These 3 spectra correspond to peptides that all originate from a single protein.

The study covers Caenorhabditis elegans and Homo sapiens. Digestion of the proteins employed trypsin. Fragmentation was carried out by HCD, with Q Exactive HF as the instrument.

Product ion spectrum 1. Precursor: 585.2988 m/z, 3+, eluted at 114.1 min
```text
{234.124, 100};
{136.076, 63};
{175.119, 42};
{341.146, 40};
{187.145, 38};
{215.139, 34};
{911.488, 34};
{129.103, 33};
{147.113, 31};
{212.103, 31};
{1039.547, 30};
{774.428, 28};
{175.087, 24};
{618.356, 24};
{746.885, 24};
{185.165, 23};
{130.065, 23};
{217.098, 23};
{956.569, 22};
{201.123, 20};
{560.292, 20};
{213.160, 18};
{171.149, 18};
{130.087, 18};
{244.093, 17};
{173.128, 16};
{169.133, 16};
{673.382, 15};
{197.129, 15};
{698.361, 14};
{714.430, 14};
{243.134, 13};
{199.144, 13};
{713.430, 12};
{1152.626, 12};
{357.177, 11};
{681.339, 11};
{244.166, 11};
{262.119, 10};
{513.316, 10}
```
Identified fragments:
  175.119 y1
  234.124 a2
  262.119 b2
  341.146 internal PNE
  357.177 internal NEI
  560.292 y4
  673.382 y5
  698.361 y11++
  746.885 y12++
  774.428 y6
  911.488 y7
  1039.547 y8
  1152.626 y9
Call: NFPNEIQHTIQWAR 0.99

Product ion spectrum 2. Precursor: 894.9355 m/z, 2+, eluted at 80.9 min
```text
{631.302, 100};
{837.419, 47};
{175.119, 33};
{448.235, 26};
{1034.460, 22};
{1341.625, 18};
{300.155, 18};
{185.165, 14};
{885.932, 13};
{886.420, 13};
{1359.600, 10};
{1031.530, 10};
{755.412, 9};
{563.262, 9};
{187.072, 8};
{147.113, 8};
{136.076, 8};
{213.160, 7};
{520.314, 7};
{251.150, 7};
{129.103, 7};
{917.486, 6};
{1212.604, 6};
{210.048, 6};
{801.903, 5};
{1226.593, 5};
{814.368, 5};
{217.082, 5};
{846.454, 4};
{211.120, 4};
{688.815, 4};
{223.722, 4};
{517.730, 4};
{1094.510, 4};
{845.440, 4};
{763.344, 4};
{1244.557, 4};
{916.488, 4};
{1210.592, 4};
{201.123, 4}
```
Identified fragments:
  175.119 y1
  187.072 b2
  300.155 b3
  448.235 y3
  517.730 y9++
  563.262 y4
  631.302 y11++
  688.815 y12++
  755.412 b7
  763.344 y6
  801.903 y14++
  837.419 y15++
  885.932 p-H2O++
  886.420 p-NH3++
  1034.460 y9
  1226.593 b12
  1244.557 y11-NH3
  1341.625 b13
  1359.600 y12-NH3
Call: DALIDARPSSAEDC[Carbamidomethyl]IR 0.99

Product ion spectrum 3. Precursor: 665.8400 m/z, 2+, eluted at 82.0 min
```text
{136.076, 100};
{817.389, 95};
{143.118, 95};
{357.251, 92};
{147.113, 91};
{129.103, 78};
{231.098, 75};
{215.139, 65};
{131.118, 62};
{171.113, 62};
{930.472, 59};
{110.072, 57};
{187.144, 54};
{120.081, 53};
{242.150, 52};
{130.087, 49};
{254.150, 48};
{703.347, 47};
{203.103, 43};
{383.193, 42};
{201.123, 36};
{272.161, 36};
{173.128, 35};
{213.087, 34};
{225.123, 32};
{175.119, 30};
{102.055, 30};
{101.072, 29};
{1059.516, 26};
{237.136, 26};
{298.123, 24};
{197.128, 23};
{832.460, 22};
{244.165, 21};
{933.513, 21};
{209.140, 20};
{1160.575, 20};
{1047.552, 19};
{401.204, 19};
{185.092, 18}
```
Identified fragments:
  102.055 imm. E
  129.103 y1-H2O
  130.087 y1-NH3
  143.118 a2
  147.113 y1
  171.113 b2
  187.144 internal LT-CO
  197.128 internal LT-H2O
  203.103 internal TE-CO
  213.087 internal TE-H2O
  215.139 internal LT
  231.098 internal TE
  244.165 a3
  254.150 b3-H2O
  272.161 b3
  357.251 y3
  383.193 b4-H2O
  401.204 b4
  703.347 y6
  817.389 y7
  930.472 y8
  1059.516 y9
  1160.575 y10
Call: GLTEINGC[Carbamidomethyl]EPLK 0.99

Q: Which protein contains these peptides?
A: E1 ubiquitin-activating enzyme (uba-1, Q27481, Caenorhabditis elegans).

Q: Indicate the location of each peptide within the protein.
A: GLTEINGCEPLK (307-318), NFPNEIQHTIQWAR (685-698), DALIDARPSSAEDCIR (743-758).

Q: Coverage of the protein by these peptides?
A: Coverage: 42 of 1113 residues, 4%.